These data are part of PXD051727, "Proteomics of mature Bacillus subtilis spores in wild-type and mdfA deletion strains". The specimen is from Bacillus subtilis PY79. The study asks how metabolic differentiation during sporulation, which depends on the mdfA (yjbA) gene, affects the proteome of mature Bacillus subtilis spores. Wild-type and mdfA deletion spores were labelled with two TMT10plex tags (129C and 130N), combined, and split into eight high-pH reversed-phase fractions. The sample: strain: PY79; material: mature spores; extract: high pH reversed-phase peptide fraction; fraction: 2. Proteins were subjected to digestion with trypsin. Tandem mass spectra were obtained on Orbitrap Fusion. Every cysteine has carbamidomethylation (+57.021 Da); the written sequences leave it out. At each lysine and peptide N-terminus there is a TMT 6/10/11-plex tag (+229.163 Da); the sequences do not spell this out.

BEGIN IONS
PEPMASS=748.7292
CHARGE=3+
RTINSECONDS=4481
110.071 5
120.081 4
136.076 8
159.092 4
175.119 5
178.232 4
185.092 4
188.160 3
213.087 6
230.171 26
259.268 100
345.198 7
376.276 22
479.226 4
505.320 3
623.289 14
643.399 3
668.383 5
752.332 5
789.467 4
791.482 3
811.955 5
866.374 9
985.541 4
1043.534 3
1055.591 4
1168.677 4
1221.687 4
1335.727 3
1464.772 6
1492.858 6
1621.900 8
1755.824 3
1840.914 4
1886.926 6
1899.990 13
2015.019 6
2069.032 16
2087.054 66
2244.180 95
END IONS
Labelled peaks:
- 376.276: y1
- 791.482: y6
- 1055.591: y8
- 1168.677: y9
- 1492.858: y12
- 1621.900: y13
- 1899.990: y15
- 345.198: b1
- 623.289: b3
- 752.332: b4
- 866.374: b5
- 1755.824: b14
- 2244.180: p
- 136.076: immonium Y
- 230.171: tag ion
Proposed sequence: DYDENPLIIESGTGIK with a sodium ion in place of a proton (+21.982 Da) (unlocalised)
Confidence: 90%
Close rivals: n/a
Source protein: L-Lysine--8-amino-7-oxononanoate transaminase (bioK, P53555) | Location: 22-37 | Protein's organism: Bacillus subtilis | Precursor neutral mass: 2243.166 Da